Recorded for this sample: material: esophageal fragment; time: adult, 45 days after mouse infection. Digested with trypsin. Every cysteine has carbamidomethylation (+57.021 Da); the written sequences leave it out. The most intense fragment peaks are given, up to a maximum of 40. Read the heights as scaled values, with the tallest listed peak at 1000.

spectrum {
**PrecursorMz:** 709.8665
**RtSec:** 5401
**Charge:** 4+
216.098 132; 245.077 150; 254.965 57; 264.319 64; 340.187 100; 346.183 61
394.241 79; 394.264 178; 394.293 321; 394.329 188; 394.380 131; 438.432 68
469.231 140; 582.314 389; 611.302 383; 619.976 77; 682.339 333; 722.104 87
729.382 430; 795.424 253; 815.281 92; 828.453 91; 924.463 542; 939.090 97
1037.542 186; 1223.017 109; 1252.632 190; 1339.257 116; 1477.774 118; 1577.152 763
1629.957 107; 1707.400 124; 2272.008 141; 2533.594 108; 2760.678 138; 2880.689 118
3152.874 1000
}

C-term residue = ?
It is arginine (R).

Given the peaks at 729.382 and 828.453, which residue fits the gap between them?
The gap amounts to 99.071; the matching residue is valine (V) at residue mass 99.068.

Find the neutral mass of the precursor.
It comes to 2835.437 Da, via (m/z − 1.00728) × 4.

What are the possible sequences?
PIEELFVQSIDELASQIELAHQNGR (confidence 99%)

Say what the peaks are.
{"int(QS)": 216.098, "int(DE)": 245.077, "b3": 340.187, "y3": 346.183, "b4": 469.231, "b5": 582.314, "y5": 611.302, "y6": 682.339, "b6": 729.382, "y7": 795.424, "b7": 828.453, "y8": 924.463, "y9": 1037.542, "y11": 1252.632}